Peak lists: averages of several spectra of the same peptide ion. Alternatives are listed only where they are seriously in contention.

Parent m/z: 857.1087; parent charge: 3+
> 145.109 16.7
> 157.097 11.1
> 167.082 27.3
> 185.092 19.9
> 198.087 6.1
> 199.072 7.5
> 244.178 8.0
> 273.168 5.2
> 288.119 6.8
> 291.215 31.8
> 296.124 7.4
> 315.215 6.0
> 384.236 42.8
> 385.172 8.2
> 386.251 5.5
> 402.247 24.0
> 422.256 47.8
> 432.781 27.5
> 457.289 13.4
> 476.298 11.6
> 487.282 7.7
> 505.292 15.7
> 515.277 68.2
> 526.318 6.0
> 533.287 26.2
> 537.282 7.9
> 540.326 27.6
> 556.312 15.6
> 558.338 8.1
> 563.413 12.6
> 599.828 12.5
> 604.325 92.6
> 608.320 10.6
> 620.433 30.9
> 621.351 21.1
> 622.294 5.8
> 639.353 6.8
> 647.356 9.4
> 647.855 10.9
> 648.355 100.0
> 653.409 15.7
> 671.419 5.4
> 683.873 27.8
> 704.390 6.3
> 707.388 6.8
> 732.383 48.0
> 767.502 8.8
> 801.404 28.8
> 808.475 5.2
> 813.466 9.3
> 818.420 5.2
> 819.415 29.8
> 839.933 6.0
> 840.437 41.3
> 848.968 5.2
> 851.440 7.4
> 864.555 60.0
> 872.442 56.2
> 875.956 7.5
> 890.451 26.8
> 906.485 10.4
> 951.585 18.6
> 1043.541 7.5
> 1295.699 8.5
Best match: [iTRAQ4plex]-VASMAQSAPSEAPSC[Carbamidomethyl]SPFGK[iTRAQ4plex]K[iTRAQ4plex] (prob. 99%)
Modified residues: an iTRAQ 4-plex tag on the N-terminus, carbamidomethylation on C15, an iTRAQ 4-plex tag on K20 and an iTRAQ 4-plex tag on K21
Intensity explained: 78%
Bond coverage: 18 of 20
Fragment assignments: 291.215 -> y1; 563.413 -> y2; 620.433 -> y3; 767.502 -> y4; 864.555 -> y5; 432.781 -> y5^2; 951.585 -> y6; 476.298 -> y6^2; 556.312 -> y7^2; 599.828 -> y8^2; 1295.699 -> y9; 648.355 -> y9^2; 683.873 -> y10^2; 840.437 -> y13^2; 875.956 -> y14^2; 244.178 -> b1; 315.215 -> b2; 402.247 -> b3; 533.287 -> b4; 604.325 -> b5; 732.383 -> b6; 819.415 -> b7; 890.451 -> b8; 639.353 -> y9-H2O^2; 384.236 -> b3-H2O; 515.277 -> b4-H2O; 801.404 -> b7-H2O; 872.442 -> b8-H2O; 505.292 -> a4; 704.390 -> a6; 851.440 -> precursor-NH3^3; 157.097 -> PS-CO internal; 167.082 -> PS-H2O internal; 185.092 -> PS internal; 288.119 -> SEA internal; 385.172 -> APSE internal; 145.109 -> whole tag

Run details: The biological source of the sample is Plasmodium falciparum. Fragmentation was done with HCD.